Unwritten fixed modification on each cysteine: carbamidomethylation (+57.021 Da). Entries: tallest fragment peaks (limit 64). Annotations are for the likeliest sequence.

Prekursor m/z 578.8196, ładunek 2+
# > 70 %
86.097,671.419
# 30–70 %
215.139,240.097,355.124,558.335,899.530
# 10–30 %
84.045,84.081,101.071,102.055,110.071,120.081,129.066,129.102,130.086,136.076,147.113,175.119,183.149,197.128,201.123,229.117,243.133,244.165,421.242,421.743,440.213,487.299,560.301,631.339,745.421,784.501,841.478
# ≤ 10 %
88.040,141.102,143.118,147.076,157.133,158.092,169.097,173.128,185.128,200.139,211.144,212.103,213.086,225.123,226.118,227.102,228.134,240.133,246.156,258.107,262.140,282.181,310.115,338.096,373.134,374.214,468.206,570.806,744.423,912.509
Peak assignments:
* 175.119 = y1
* 246.156 = y2
* 374.214 = y3
* 487.299 = y4
* 558.335 = y5
* 671.419 = y6
* 784.501 = y7
* 899.530 = y8
* 258.107 = b2
* 373.134 = b3
* 158.092 = y1-NH3
* 240.097 = b2-H2O
* 355.124 = b3-H2O
* 468.206 = b4-H2O
* 102.055 = a1
* 157.133 = internal IA-CO
* 185.128 = internal IA
* 201.123 = internal DI-CO
* 229.117 = internal DI
* 84.045 = immonium E-H2O
* 86.097 = immonium L/I
* 88.040 = immonium D
* 101.071 = immonium Q
Best match: EQDIIALQAR, almost certain
Modifications: none | Elemental formula: C49H85N15O17 | Precursor error: -0.1 ppm | Explained intensity: 51% | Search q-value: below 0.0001 | Protein: Ribosome-binding protein 1a (rrbp1a, B8A4D7) | Position in protein: 611-620 | Neutral mass: 1155.625 Da | Order not fixed by the main ion series: E1-Q2

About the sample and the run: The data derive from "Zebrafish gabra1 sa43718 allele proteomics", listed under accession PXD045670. The sample material stems from Danio rerio. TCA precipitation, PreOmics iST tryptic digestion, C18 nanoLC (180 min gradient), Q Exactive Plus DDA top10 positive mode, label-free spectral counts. The sample: material: whole brain homogenate. The proteins underwent trypsin digestion.